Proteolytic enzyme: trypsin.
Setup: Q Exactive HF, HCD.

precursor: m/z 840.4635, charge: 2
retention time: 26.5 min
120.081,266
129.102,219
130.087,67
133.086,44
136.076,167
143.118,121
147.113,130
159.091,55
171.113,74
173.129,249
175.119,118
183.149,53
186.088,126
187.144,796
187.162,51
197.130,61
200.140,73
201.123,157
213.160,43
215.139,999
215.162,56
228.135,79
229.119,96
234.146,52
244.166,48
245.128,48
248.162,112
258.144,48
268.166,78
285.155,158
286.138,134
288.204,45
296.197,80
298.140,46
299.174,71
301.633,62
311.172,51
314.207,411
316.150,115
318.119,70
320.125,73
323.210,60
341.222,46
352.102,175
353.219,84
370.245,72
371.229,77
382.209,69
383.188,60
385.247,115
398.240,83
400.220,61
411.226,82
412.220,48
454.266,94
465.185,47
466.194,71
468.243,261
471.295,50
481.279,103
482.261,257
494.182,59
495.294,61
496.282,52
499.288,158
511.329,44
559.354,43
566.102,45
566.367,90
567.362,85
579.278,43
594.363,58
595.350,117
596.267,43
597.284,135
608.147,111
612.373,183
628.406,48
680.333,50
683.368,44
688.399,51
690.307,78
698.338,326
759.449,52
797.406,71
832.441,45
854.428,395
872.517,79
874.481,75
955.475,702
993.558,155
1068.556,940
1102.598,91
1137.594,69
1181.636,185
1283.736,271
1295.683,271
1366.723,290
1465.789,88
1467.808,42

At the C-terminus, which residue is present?
Residue: lysine (K).

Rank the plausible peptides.
TLVANIITGVTEGYTK [high]

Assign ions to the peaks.
y1-H2O 129.102
y1-NH3 130.087
imm(Y) 136.076
internal VA-CO 143.118
y1 147.113
internal VA 171.113
internal VT-CO 173.129
internal AN 186.088
a2 187.144
b2-H2O 197.130
internal NI-CO 200.140
internal VT 201.123
internal LV 213.160
b2 215.139
internal NI 228.135
y2 248.162
internal TGV 258.144
internal VAN 285.155
b3-H2O 296.197
internal ANI 299.174
b3 314.207
internal ITGV 371.229
b4 385.247
internal LVAN 398.240
y3 411.226
y4 468.243
a5 471.295
b5-H2O 481.279
b5-NH3 482.261
b5 499.288
y5-H2O 579.278
b6-H2O 594.363
b6-NH3 595.350
y5 597.284
b6 612.373
y6-H2O 680.333
y6 698.338
y7 797.406
y8 854.428
y9 955.475
y10 1068.556
y11 1181.636
y12 1295.683
y13 1366.723
y14 1465.789

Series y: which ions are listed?
y1, y2, y3, y4, y5, y6, y7, y8, y9, y10, y11, y12, y13 and y14.

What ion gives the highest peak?
The signal at m/z 215.139 corresponds to b2, namely the first 2 residues (TL), charge 1+.

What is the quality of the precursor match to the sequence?
Against the calculated m/z of 840.4644, the error is -1.0 ppm.